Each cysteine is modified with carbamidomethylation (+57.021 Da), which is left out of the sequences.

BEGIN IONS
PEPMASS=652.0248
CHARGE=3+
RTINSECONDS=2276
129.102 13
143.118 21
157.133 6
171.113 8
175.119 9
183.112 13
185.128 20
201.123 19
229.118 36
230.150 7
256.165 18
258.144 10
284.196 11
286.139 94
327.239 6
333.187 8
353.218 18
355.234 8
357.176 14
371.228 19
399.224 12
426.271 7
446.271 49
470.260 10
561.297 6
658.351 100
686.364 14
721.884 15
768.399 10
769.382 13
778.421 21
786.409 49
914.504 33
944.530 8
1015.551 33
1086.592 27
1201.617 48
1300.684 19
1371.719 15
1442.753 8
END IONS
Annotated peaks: 175.12 y1 +R, 333.19 y3 +AS, 446.27 y4 +L, 561.30 y5 +D, 658.35 y6 +P, 786.41 y7 +Q, 914.50 y8 +K, 1015.55 y9 +T, 1086.59 y10 +A, 1201.62 y11 +D, 1300.68 y12 +V, 1371.72 y13 +A, 686.36 y13++, 1442.75 y14 +A, 721.88 y14++, 778.42 y15++ +L, 229.12 b2 +ID, 286.14 b3 +G, 399.22 b4 +I, 768.40 y7-H2O, 769.38 y7-NH3, 201.12 a2, 258.14 a3, 371.23 a4, 143.12 int. GI-CO, 157.13 int. LA-CO, 171.11 int. GI, 185.13 int. LA, 230.15 int. TK, 256.17 int. LAA, 284.20 int. GIL, 355.23 int. GILA, 357.18 int. AAVD
Interpretation: IDGILAAVDATKQPDLASR
Reliability: 99%
Elemental formula: C84H144N24O29 | Precursor error: -0.3 ppm | Share of listed intensity explained: 91% | Bond coverage: 16 of 18 | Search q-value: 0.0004

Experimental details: Digestion of the proteins employed trypsin. Instrument used: Orbitrap Fusion.